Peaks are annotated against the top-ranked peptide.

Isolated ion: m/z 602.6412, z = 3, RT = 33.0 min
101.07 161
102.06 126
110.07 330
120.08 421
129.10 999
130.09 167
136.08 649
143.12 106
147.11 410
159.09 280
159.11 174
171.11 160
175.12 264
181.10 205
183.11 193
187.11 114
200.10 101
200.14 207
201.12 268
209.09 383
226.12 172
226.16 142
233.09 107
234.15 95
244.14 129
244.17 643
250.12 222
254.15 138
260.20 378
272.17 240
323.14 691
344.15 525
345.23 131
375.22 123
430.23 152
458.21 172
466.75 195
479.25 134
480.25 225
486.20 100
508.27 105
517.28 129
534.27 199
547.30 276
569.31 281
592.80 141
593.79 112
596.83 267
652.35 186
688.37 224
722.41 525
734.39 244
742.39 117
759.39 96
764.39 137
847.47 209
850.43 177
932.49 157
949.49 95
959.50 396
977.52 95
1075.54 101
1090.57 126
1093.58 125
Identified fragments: 101.07 = imm Q; 110.07 = imm H; 129.10 = y1-H2O; 130.09 = y1-NH3; 136.08 = imm Y; 147.11 = y1; 181.10 = a2; 209.09 = b2; 226.16 = y2-H2O; 244.17 = y2; 323.14 = b3; 458.21 = a4; 479.25 = PLHM internal; 486.20 = b4; 547.30 = y10++; 596.83 = y11++; 652.35 = y12-NH3++; 722.41 = y6; 742.39 = y13++; 1093.58 = y10
Top hit: [Gln->pyro-Glu]-QPNYQVGDAKPLHMPK
Assignment confidence: 99%
PTMs: cyclisation to pyroglutamate on the N-terminus | Monoisotopic mass: 1804.8930 Da | Precursor mass error: +4.8 ppm | Bonds covered: 8 of 15 | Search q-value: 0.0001 | Protein match: Large ribosomal subunit protein bL28m (MRPL24, P36525) | Position in protein: 35-50 | Stretches of unproven order: Q1-P2, G7-K10, P11-M14

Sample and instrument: The sample material stems from Saccharomyces cerevisiae. Experimental condition: material: mitochondria; genotype: fmp40 deletion; method: Orbitrap Exploris 480, DDA positive mode. Cleaved with trypsin. Fragmentation by HCD.